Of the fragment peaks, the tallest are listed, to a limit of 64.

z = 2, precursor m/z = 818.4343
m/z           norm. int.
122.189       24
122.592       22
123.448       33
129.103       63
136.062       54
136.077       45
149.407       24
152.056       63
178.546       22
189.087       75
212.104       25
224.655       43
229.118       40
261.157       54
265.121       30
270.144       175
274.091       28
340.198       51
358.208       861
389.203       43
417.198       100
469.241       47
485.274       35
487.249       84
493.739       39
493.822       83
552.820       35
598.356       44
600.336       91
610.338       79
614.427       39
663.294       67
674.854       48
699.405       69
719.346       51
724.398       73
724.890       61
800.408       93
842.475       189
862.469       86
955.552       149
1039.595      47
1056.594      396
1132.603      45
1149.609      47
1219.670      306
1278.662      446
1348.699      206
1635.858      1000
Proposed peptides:
1. STVEYTLNKLEPGGK - near certain, 99%
Molecular formula: C72H118N18O25 | Error: +1.5 ppm | Explained intensity: 84% | Organism: Homo sapiens | Measured neutral mass: 1634.854 Da | Order not fixed by the main ion series: S1-T2, N8-K9, G13-K15
Matched peaks: y1-H2O = 129.10, Imm-Y = 136.08, b2 = 189.09, int(PGG) = 212.10, int(VE) = 229.12, y3 = 261.16, b3-H2O = 270.14, y4-H2O = 340.20, y4 = 358.21, a4 = 389.20, b4 = 417.20, y5-H2O = 469.24, int(NKLE) = 485.27, y5 = 487.25, y6 = 600.34, y11++ = 610.34, b6-H2O = 663.29, y12++ = 674.85, y13++ = 724.40, y8 = 842.48, y9 = 955.55, y10-NH3 = 1039.60, y10 = 1056.59, b10-NH3 = 1132.60, b10 = 1149.61, y11 = 1219.67, b11 = 1278.66, y12 = 1348.70, prec = 1635.86

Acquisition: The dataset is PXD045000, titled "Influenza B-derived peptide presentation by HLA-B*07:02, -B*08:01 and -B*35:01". The biological material was derived from Homo sapiens. Sample conditions: strain: C1R.B*35:01; material: B-lymphoblastoid cells; genotype: transfected with HLA-B*35:01; treatment: uninfected; extract: HLA class I peptides immunopurified with W6/32 antibody; fraction: pool 8. The peptides went into the measurement without being digested by a protease. For these measurements the instrument was Q Exactive.